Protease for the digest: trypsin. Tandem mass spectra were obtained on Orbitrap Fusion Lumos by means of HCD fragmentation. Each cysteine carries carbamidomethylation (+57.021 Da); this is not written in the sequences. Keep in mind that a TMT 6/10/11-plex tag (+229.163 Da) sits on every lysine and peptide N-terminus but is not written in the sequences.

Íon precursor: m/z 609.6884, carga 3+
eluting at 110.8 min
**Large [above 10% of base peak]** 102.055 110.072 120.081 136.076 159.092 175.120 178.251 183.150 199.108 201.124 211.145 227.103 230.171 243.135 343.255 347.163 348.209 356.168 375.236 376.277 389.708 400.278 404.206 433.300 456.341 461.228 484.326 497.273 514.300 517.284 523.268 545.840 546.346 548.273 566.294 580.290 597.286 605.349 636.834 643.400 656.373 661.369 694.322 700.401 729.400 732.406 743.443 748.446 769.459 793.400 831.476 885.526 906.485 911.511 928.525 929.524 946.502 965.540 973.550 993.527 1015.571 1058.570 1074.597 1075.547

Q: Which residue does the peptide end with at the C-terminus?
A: Residue: arginine (R).

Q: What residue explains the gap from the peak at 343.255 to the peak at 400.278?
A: That is a gap of 57.023, so it matches glycine (G) (residue mass 57.021).

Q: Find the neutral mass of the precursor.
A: Computed: 1826.043 Da. Method: (m/z − 1.00728) × 3.

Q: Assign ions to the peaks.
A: 175.120 -> y1 +R, 375.236 -> y3 +SL, 700.401 -> y6 +PLD, 343.255 -> b1 +I, 400.278 -> b2 +G, 643.400 -> b5 +GVS, 885.526 -> b7 +IE, 102.055 -> immonium E, 230.171 -> whole tag

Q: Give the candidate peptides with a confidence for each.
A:
- IGGVSIEEIPLDSLR, probability 0.99

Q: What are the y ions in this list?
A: y1, y3 and y6.

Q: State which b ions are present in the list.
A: b1, b2, b5 and b7.

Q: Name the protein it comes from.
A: ABC transporter related (Dhaf_2849, B8FXF3), residues 406 to 420.